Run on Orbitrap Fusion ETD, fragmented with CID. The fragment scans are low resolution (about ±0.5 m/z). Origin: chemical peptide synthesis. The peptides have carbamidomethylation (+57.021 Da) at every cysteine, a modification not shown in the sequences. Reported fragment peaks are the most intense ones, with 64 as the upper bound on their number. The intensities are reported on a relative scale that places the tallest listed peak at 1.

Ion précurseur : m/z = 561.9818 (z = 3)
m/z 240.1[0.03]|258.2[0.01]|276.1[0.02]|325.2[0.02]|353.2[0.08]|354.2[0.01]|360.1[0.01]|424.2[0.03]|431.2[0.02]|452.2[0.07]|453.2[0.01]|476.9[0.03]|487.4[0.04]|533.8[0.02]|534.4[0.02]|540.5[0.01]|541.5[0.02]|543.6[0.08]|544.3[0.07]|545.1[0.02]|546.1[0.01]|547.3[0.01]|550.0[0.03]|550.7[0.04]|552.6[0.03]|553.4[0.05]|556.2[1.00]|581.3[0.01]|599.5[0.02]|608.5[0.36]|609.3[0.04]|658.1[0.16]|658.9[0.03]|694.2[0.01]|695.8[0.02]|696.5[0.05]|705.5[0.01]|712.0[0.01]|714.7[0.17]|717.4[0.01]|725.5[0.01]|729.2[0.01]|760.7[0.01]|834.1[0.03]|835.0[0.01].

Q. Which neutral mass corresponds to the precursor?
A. From (m/z − 1.00728) × 3 we get 1682.924 Da.

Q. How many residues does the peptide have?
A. 14 amino acid residues.

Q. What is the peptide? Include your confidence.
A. QQLVELGLLREEEK (high, 99%)

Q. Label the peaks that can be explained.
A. y_2 = 276.1; y_8²⁺ = 487.4; y_9²⁺ = 543.6; y_10²⁺ = 608.5; y_11²⁺ = 658.1; y_12²⁺ = 714.7; b_2-NH3 = 240.1; b_3-NH3 = 353.2; b_4-NH3 = 452.2; precursor-H2O³⁺ = 556.2; b_3-NH3 M+1 = 354.2; b_4-NH3 M+1 = 453.2

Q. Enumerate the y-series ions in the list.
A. y2, y8, y9, y10, y11 and y12.